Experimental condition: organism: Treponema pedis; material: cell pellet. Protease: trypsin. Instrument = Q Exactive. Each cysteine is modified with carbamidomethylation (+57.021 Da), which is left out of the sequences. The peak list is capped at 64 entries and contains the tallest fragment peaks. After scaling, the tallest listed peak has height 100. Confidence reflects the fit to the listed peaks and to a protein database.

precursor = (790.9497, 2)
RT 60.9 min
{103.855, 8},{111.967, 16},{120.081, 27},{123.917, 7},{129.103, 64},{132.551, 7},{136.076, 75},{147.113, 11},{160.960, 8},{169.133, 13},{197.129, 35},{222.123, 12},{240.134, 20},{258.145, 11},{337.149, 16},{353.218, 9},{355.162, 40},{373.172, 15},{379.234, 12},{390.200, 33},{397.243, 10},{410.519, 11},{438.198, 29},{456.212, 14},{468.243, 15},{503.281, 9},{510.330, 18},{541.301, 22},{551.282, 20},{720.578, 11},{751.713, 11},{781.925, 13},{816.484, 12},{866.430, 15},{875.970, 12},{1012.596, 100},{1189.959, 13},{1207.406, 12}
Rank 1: (-17.03)-QKDTLPVLSIINEK, probability 0.99
Mods: cyclisation to pyroglutamate on the N-terminus
Elemental formula: C71H121N17O23
Precursor mass error: +1.7 ppm
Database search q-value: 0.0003
Residues the ladder does not order: Q1-K2, P6-V7, L8-I10, N12-E13
Peaks accounted for: 129.10 -> y1-H2O; 147.11 -> y1; 169.13 -> int PV-CO; 197.13 -> int PV; 222.12 -> b2-H2O; 240.13 -> b2; 258.15 -> y2-H2O; 337.15 -> b3-H2O; 355.16 -> b3; 373.17 -> y3-NH3; 390.20 -> y3; 397.24 -> int PVLS; 438.20 -> b4-H2O; 456.21 -> b4; 503.28 -> y4; 510.33 -> int PVLSI; 551.28 -> b5-H2O; 816.48 -> y7; 1012.60 -> y9